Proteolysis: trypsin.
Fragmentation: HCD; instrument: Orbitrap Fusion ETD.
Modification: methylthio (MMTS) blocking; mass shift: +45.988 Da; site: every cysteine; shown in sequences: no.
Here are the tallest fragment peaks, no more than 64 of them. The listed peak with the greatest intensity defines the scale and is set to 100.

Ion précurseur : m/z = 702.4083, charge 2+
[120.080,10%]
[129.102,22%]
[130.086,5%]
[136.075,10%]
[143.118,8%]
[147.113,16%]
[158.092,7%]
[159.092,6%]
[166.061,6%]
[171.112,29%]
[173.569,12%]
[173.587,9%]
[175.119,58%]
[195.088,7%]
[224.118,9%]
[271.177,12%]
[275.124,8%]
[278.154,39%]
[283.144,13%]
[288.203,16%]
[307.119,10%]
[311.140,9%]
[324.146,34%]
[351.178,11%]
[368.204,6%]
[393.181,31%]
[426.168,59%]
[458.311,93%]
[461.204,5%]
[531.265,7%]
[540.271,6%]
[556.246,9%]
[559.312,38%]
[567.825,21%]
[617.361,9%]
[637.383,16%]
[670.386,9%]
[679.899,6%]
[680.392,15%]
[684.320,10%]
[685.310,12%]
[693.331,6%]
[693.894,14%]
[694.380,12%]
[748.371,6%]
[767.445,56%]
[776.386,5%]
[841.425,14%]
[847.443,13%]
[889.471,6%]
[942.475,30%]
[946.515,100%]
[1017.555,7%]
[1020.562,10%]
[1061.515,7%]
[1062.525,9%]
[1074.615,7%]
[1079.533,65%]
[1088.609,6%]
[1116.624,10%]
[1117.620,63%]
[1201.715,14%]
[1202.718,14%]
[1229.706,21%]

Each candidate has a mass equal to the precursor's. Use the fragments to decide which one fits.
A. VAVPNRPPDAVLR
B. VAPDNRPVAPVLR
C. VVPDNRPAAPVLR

A, which is VAVPNRPPDAVLR. For the b and y ions, the match counts are 13 for A, 7 for B and 5 for C.

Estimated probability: 99%
Fragment matches:
143.118,a2
158.092,y1-NH3
171.112,b2
175.119,y1
271.177,y2-NH3
288.203,y2
368.204,int. PNR
458.311,y4
559.312,y10-NH3++
567.825,y10++
617.361,y11++
637.383,b6
670.386,y6
693.894,prec-NH3++
767.445,y7
946.515,b9
1017.555,b10
1020.562,y9-NH3
1116.624,b11
1117.620,y10-NH3
1201.715,a12
1202.718,a12 13C
1229.706,b12